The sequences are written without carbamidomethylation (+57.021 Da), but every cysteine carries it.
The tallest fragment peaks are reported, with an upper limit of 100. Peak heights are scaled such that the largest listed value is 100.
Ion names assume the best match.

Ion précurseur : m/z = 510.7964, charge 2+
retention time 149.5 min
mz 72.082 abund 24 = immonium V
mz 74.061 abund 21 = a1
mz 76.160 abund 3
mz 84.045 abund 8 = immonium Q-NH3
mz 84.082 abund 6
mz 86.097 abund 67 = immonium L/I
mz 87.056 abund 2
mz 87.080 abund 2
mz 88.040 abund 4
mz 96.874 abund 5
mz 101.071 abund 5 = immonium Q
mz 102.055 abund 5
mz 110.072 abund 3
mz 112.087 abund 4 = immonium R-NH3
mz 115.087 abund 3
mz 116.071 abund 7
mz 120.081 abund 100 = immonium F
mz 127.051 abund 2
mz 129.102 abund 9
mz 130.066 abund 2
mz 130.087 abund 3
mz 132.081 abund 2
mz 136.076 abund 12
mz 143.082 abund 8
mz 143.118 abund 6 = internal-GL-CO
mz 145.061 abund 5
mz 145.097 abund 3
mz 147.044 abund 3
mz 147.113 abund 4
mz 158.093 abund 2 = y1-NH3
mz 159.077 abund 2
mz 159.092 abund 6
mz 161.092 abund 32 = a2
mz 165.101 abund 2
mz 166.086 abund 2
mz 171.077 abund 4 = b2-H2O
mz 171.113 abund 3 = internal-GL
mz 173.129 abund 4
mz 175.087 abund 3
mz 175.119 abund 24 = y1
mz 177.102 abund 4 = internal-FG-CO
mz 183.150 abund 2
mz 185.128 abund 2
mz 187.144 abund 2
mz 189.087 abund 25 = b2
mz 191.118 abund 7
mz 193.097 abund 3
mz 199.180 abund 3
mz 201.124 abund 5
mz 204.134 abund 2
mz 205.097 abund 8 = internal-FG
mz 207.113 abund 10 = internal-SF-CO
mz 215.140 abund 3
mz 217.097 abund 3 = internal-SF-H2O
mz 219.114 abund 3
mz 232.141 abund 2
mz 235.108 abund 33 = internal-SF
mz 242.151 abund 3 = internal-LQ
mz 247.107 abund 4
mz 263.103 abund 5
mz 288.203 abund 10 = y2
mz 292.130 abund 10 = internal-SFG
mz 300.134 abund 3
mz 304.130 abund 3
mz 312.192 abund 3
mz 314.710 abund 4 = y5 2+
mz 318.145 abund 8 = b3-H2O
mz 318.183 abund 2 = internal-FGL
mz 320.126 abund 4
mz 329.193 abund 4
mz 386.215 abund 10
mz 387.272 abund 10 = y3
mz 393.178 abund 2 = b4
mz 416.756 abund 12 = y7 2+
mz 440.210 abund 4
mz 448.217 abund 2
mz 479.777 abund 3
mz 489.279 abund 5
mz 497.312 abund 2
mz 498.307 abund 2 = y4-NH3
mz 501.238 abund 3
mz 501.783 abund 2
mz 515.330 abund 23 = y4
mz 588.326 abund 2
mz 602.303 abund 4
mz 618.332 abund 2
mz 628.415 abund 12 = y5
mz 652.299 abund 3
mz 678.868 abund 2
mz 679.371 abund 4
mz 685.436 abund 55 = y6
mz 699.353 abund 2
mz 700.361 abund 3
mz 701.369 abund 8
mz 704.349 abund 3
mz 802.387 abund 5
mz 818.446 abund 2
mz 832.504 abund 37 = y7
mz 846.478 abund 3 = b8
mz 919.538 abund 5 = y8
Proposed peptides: {"TSFGLQVLR": 0.99}
Chemical formula: C46H77N13O13; Calculated mass: 1019.5764 Da; Precursor error: +1.8 ppm; Bonds covered: 8 of 8; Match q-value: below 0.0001; Neutral mass: 1019.578 Da; Residues whose order the peaks leave open: none

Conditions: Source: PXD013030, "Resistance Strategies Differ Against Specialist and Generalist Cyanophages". Sample details: organism: Synechococcus; treatment: cyanophage infection. The digestion used trypsin. Instrument: Q Exactive; fragmentation: HCD.